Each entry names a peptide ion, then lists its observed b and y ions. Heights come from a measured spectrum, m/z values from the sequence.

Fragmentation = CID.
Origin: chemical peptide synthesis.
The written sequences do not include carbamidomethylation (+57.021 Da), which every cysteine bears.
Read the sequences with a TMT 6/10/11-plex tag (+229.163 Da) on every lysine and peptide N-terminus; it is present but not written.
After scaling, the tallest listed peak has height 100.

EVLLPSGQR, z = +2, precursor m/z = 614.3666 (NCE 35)
1. 175.119: 2 (y1)
2. 359.213: 34 (b1)
3. 360.199: 3 (y3)
4. 435.264: 1 (y8^2+)
5. 447.231: 2 (y4)
6. 458.281: 30 (b2)
7. 544.284: 49 (y5)
8. 571.365: 62 (b3)
9. 657.368: 27 (y6)
10. 684.449: 100 (b4)
11. 770.452: 41 (y7)
12. 781.502: 2 (b5)
13. 868.534: 8 (b6)
14. 869.520: 47 (y8)
15. 925.556: 5 (b7)
16. 1053.614: 13 (b8)

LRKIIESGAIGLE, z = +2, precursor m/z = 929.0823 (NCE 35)
1. 343.254: 4 (b1)
2. 499.355: 3 (b2)
3. 606.416: 16 (b6^2+)
4. 649.932: 5 (b7^2+)
5. 678.442: 26 (b8^2+)
6. 713.961: 69 (b9^2+)
7. 757.959: 2 (y12^2+)
8. 770.503: 47 (b10^2+)
9. 775.383: 1 (y8)
10. 799.014: 100 (b11^2+)
11. 855.556: 67 (b12^2+)
12. 888.467: 4 (y9)
13. 969.697: 3 (b4)
14. 1082.781: 4 (b5)
15. 1211.824: 6 (b6)
16. 1355.877: 2 (b8)
17. 1358.809: 2 (y11)
18. 1426.915: 5 (b9)
19. 1539.999: 1 (b10)
20. 1597.020: 1 (b11)

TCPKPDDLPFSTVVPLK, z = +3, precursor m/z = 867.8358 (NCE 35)
1. 331.218: 1 (b1)
2. 376.276: 10 (y1)
3. 473.283: 5 (b4^2+)
4. 489.360: 3 (y2)
5. 491.249: 2 (b2)
6. 579.323: 37 (b6^2+)
7. 586.413: 65 (y3)
8. 588.301: 2 (b3)
9. 636.837: 100 (b7^2+)
10. 685.481: 33 (y4)
11. 693.379: 25 (b8^2+)
12. 741.905: 4 (b9^2+)
13. 784.549: 7 (y5)
14. 815.439: 14 (b10^2+)
15. 885.597: 4 (y6)
16. 909.479: 8 (b12^2+)
17. 945.559: 4 (b4)
18. 959.013: 24 (b13^2+)
19. 972.629: 5 (y7)
20. 1008.547: 63 (b14^2+)
21. 1056.130: 4 (y15^2+)
22. 1113.616: 2 (b16^2+)
23. 1119.698: 2 (y8)
24. 1136.145: 3 (y16^2+)
25. 1157.639: 2 (b6)
26. 1216.750: 9 (y9)
27. 1272.666: 4 (b7)
28. 1329.834: 14 (y10)
29. 1385.750: 4 (b8)
30. 1444.861: 6 (y11)

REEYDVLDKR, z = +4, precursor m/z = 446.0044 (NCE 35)
1. 175.119: 1 (y1)
2. 266.692: 100 (y2^2+)
3. 322.682: 1 (b3^2+)
4. 511.261: 3 (b6^2+)
5. 567.803: 1 (b7^2+)
6. 625.317: 5 (b8^2+)

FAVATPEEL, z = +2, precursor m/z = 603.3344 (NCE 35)
1. 261.145: 2 (y2)
2. 448.276: 3 (b2)
3. 487.240: 72 (y4)
4. 547.344: 12 (b3)
5. 588.288: 10 (y5)
6. 618.381: 14 (b4)
7. 659.325: 6 (y6)
8. 719.429: 100 (b5)
9. 945.524: 8 (b7)
10. 1074.567: 5 (b8)

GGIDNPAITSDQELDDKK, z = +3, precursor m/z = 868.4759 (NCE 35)
1. 287.192: 2 (b1)
2. 344.213: 6 (b2)
3. 367.270: 100 (y2^2+)
4. 376.276: 11 (y1)
5. 424.784: 53 (y3^2+)
6. 457.297: 9 (b3)
7. 482.297: 6 (y4^2+)
8. 538.839: 21 (y5^2+)
9. 572.324: 88 (b4)
10. 603.361: 6 (y6^2+)
11. 667.390: 43 (y7^2+)
12. 686.367: 47 (b5)
13. 724.904: 7 (y8^2+)
14. 733.534: 25 (y2)
15. 768.419: 7 (y9^2+)
16. 783.420: 3 (b6)
17. 818.943: 23 (y10^2+)
18. 848.561: 15 (y3)
19. 854.457: 23 (b7)
20. 875.485: 4 (y11^2+)
21. 911.004: 6 (y12^2+)
22. 959.530: 21 (y13^2+)
23. 963.588: 14 (y4)
24. 967.541: 27 (b8)
25. 1016.552: 83 (y14^2+)
26. 1068.589: 6 (b9)
27. 1074.065: 10 (y15^2+)
28. 1076.672: 17 (y5)
29. 1114.576: 18 (b17^2+)
30. 1130.607: 2 (y16^2+)
31. 1155.621: 3 (b10)
32. 1159.118: 5 (y17^2+)
33. 1205.714: 6 (y6)
34. 1270.648: 35 (b11)
35. 1333.773: 3 (y7)
36. 1398.706: 1 (b12)
37. 1448.800: 4 (y8)
38. 1527.749: 6 (b13)
39. 1535.832: 4 (y9)
40. 1636.879: 10 (y10)
41. 1640.833: 2 (b14)
42. 1749.964: 3 (y11)
43. 1755.860: 14 (b15)
44. 1870.887: 18 (b16)

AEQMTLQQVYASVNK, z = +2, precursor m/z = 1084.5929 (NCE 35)
1. 376.276: 10 (y1)
2. 430.250: 13 (b2)
3. 490.319: 23 (y2)
4. 558.308: 19 (b3)
5. 589.387: 10 (y3)
6. 676.419: 42 (y4)
7. 689.349: 32 (b4)
8. 747.456: 39 (y5)
9. 790.397: 26 (b5)
10. 903.481: 35 (b6)
11. 910.520: 97 (y6)
12. 1009.588: 74 (y7)
13. 1031.539: 100 (b7)
14. 1137.646: 35 (y8)
15. 1159.598: 42 (b8)
16. 1258.666: 52 (b9)
17. 1265.705: 32 (y9)
18. 1378.789: 16 (y10)
19. 1421.730: 35 (b10)
20. 1479.837: 26 (y11)
21. 1492.767: 19 (b11)
22. 1579.799: 6 (b12)
23. 1610.877: 10 (y12)
24. 1738.936: 13 (y13)
25. 1792.910: 6 (b14)

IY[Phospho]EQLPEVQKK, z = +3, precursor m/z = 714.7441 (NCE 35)
1. 343.254: 12 (b1)
2. 367.270: 6 (y2^2+)
3. 376.276: 18 (y1)
4. 431.300: 14 (y3^2+)
5. 480.834: 64 (y4^2+)
6. 545.355: 5 (y5^2+)
7. 586.284: 11 (b2)
8. 593.882: 100 (y6^2+)
9. 650.424: 31 (y7^2+)
10. 733.534: 10 (y2)
11. 778.974: 10 (y9^2+)
12. 843.385: 32 (b4)
13. 861.592: 15 (y3)
14. 883.978: 20 (b10^2+)
15. 900.489: 24 (y10^2+)
16. 956.469: 72 (b5)
17. 960.661: 12 (y4)
18. 1053.522: 3 (b6)
19. 1089.703: 2 (y5)
20. 1182.565: 13 (b7)
21. 1186.756: 17 (y6)
22. 1281.633: 3 (b8)
23. 1299.840: 1 (y7)
24. 1409.692: 3 (b9)
25. 1427.899: 2 (y8)

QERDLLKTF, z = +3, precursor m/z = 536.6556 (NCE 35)
1. 166.086: 4 (y1)
2. 267.134: 6 (y2)
3. 322.190: 12 (b3^2+)
4. 358.229: 9 (b1)
5. 369.242: 2 (y4^2+)
6. 379.703: 62 (b4^2+)
7. 425.784: 1 (y5^2+)
8. 436.245: 9 (b5^2+)
9. 487.271: 100 (b2)
10. 492.787: 9 (b6^2+)
11. 561.348: 33 (y7^2+)
12. 624.392: 26 (y3)
13. 625.869: 12 (y8^2+)
14. 643.372: 4 (b3)
15. 671.416: 3 (b7^2+)
16. 721.940: 2 (b8^2+)
17. 737.476: 14 (y4)
18. 758.399: 4 (b4)
19. 850.560: 23 (y5)
20. 965.587: 5 (y6)
21. 984.568: 3 (b6)

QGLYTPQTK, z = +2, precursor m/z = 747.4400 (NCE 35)
1. 358.229: 22 (b1)
2. 376.276: 15 (y1)
3. 415.250: 18 (b2)
4. 477.323: 12 (y2)
5. 528.334: 35 (b3)
6. 605.382: 3 (y3)
7. 691.398: 49 (b4)
8. 702.435: 100 (y4)
9. 792.445: 57 (b5)
10. 803.482: 39 (y5)
11. 966.546: 39 (y6)
12. 1017.557: 9 (b7)
13. 1079.630: 8 (y7)
14. 1118.604: 11 (b8)
15. 1136.651: 41 (y8)

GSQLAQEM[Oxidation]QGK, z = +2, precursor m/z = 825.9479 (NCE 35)
1. 287.192: 7 (b1)
2. 374.224: 19 (b2)
3. 376.276: 24 (y1)
4. 433.297: 50 (y2)
5. 483.250: 2 (y6^2+)
6. 502.282: 58 (b3)
7. 561.356: 37 (y3)
8. 615.366: 90 (b4)
9. 682.856: 2 (y10^2+)
10. 686.403: 98 (b5)
11. 708.391: 53 (y4)
12. 814.462: 49 (b6)
13. 837.434: 19 (y5)
14. 943.505: 100 (b7)
15. 965.492: 46 (y6)
16. 1036.529: 66 (y7)
17. 1090.540: 19 (b8)
18. 1149.614: 24 (y8)
19. 1218.599: 26 (b9)
20. 1275.620: 13 (b10)
21. 1277.672: 11 (y9)
22. 1364.704: 11 (y10)

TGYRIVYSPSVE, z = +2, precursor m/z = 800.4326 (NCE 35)
1. 247.129: 3 (y2)
2. 331.218: 3 (b1)
3. 388.239: 2 (b2)
4. 431.214: 16 (y4)
5. 460.282: 5 (b6^2+)
6. 518.246: 6 (y5)
7. 541.813: 10 (b7^2+)
8. 551.303: 6 (b3)
9. 585.329: 20 (b8^2+)
10. 633.856: 7 (b9^2+)
11. 635.327: 2 (y11^2+)
12. 677.372: 100 (b10^2+)
13. 681.309: 5 (y6)
14. 707.404: 6 (b4)
15. 726.906: 100 (b11^2+)
16. 820.488: 3 (b5)
17. 893.461: 1 (y8)
18. 919.556: 11 (b6)
19. 1049.563: 2 (y9)
20. 1082.620: 19 (b7)
21. 1169.652: 25 (b8)
22. 1212.626: 1 (y10)
23. 1269.647: 6 (y11)
24. 1353.736: 11 (b10)
25. 1452.805: 1 (b11)